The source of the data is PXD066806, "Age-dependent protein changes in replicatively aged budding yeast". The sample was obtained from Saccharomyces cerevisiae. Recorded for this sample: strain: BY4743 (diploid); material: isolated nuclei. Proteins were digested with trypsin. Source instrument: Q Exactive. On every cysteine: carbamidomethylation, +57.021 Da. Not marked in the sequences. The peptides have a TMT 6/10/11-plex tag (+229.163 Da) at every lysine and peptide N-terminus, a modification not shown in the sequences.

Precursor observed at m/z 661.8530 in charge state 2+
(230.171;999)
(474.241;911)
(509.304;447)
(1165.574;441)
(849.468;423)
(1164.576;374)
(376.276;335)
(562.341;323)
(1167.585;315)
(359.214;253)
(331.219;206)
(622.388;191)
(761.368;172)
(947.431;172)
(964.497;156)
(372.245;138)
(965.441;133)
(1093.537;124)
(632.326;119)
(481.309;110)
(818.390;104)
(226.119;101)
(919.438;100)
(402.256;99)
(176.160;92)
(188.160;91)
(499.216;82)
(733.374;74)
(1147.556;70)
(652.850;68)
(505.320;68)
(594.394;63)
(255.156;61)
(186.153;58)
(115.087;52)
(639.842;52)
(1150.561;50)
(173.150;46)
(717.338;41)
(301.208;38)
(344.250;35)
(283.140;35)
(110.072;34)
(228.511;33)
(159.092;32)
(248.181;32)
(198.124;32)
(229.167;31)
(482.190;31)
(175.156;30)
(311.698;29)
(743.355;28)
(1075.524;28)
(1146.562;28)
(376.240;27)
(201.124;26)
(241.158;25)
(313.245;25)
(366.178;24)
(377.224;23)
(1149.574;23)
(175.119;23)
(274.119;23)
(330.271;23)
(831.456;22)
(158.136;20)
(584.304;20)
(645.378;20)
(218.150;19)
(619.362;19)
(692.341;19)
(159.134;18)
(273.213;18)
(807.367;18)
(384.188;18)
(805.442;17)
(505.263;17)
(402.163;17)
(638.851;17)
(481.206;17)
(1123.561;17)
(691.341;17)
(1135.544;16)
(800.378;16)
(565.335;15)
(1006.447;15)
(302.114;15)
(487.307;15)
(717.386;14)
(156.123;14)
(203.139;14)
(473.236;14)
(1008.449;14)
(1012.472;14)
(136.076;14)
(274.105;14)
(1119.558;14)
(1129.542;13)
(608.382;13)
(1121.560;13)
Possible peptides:
#1 EDWTGEK (prob. 0.80)
Measured neutral mass: 1321.691 Da
Peak labels:
  159.09 immonium W
  230.17 tag ion
  331.22 a1
  359.21 b1
  376.28 y1
  474.24 b2
  487.31 y2-18
  505.32 y2
  562.34 y3
  632.33 a3
  645.38 y4-18
  652.85 parent-18(2+)
  733.37 a4
  743.36 b4-18
  761.37 b4
  800.38 b5-18
  818.39 b5
  831.46 y5-18
  849.47 y5
  919.44 a6
  947.43 b6
  964.50 y6